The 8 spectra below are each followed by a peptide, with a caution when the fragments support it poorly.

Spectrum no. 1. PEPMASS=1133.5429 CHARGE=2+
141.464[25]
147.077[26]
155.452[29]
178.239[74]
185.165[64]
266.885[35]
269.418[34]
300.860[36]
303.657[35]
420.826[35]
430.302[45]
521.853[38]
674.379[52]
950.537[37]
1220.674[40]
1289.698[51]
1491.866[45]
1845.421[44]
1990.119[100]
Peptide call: IVNDDGMEDLDVYIEDGIIK
Match confidence: tentative
Observed mass: 2265.071 Da
Interpreted peaks:
185.17  a2
430.30  y4
674.38  y6
950.54  y8

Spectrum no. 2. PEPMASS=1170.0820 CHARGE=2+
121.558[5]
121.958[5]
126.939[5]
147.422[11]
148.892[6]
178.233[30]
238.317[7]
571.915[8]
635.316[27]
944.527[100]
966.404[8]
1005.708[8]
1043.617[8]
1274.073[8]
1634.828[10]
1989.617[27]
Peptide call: ELLSDFGFDGNTVPVIC(cam)GSALK
Match confidence: tentative
Observed mass: 2338.149 Da
Interpreted peaks:
635.32  y6
944.53  y9
1634.83  y16

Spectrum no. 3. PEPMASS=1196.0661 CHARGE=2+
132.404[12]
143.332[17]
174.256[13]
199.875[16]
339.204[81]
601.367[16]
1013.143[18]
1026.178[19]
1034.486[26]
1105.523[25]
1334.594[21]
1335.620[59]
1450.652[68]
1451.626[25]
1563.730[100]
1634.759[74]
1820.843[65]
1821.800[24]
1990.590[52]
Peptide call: TMPLQWALDTEATSGAAAAGGESR
Match confidence: good
Observed mass: 2390.118 Da
Interpreted peaks:
339.20  int(PLQ)
1034.49  y12
1105.52  y13
1335.62  y15
1450.65  y16
1563.73  y17
1634.76  y18
1820.84  y19

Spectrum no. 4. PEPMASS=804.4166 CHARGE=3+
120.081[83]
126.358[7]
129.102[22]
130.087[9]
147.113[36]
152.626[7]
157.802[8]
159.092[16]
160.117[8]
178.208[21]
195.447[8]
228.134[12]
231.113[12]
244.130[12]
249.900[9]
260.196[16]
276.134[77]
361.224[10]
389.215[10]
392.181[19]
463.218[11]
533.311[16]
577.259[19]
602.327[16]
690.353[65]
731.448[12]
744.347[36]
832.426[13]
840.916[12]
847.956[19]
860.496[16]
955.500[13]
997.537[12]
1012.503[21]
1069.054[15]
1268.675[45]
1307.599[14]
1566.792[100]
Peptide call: AGFINVDKPSNPSSHEVVSWIK
Match confidence: firm
Observed mass: 2410.228 Da
Interpreted peaks:
120.08  imm. F
129.10  y1-H2O
130.09  y1-NH3
147.11  y1
159.09  imm. W
228.13  int(IN)
244.13  int(DK)
260.20  y2
276.13  b3
361.22  a4
389.22  b4
533.31  y4
602.33  b6
731.45  y6
840.92  b16++
847.96  y15++
860.50  y7
997.54  y8
1012.50  b10-NH3
1268.68  y11
1566.79  y14

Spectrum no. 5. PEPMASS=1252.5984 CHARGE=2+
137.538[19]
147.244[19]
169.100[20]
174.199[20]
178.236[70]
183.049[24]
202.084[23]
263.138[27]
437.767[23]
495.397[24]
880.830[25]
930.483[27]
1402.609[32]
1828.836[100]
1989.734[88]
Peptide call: VYVSNLPTDLTEEEFVDFMQK
Match confidence: tentative
Observed mass: 2503.182 Da
Interpreted peaks:
263.14  b2
1402.61  y11
1828.84  y15

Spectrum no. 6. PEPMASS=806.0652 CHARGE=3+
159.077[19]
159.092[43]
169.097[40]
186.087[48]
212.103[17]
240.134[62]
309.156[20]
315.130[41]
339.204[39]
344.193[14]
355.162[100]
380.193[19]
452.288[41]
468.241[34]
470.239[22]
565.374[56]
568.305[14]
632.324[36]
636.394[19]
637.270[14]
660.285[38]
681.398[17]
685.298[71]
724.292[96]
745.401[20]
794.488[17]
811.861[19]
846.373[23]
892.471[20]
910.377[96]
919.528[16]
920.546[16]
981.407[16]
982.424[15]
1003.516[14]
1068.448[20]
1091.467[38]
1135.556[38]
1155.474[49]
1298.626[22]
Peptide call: ASAPAAVILPAADLSSAWSNDNM(ox)K
Match confidence: good
Observed mass: 2415.174 Da
Interpreted peaks:
159.08  b2
159.09  imm. W
212.10  b3-H2O
240.13  int(APA)
309.16  b4-H2O
339.20  int(PAAV)
344.19  y3-CH4SO
355.16  int(PAAD)
380.19  b5-H2O
452.29  int(PAAVI)
565.37  int(PAAVIL)
568.31  b7
637.27  y5
681.40  b8
724.29  y6
794.49  b9
811.86  y15++
846.37  y7-CH4SO
910.38  y7
981.41  y8
1068.45  y9
1155.47  y10

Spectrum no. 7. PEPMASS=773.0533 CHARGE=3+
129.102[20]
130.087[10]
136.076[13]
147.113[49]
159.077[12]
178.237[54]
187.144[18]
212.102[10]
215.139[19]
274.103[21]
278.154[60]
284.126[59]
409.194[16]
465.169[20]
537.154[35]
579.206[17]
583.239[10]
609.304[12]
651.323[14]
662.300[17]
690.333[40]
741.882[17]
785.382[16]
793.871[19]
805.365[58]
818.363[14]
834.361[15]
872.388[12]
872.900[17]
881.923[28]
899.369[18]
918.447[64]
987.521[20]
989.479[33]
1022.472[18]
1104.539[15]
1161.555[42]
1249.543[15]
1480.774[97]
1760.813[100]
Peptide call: TLLTSNTPPSTNTALDC(cam)GAGIGR
Match confidence: good
Observed mass: 2316.138 Da
Interpreted peaks:
187.14  a2
215.14  b2
690.33  y7
785.38  y16-NH3++
793.87  y16++
805.37  y8
918.45  y9
989.48  y10

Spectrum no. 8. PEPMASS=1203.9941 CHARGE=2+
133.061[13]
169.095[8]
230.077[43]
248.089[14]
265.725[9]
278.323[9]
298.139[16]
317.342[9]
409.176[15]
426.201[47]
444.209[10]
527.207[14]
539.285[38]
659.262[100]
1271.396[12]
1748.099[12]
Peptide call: DNLTLWTSDTQGDGDEPAEGGDN
Match confidence: tentative
Observed mass: 2405.974 Da
Interpreted peaks:
133.06  y1
169.10  int(PA)
230.08  b2
248.09  y2
298.14  int(EPA)
426.20  b4-H2O
444.21  b4
527.21  int(PAEGGD)
539.29  b5-H2O
659.26  y7

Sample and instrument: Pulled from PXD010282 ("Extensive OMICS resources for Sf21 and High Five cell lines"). Organisms in this study: Spodoptera frugiperda and Trichoplusia ni. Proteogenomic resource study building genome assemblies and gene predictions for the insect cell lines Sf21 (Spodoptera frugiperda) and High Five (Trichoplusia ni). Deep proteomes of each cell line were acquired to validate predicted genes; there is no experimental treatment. Cleaved with trypsin. Where isotope peaks gave a fragment's charge, it was converted to its singly charged m/z.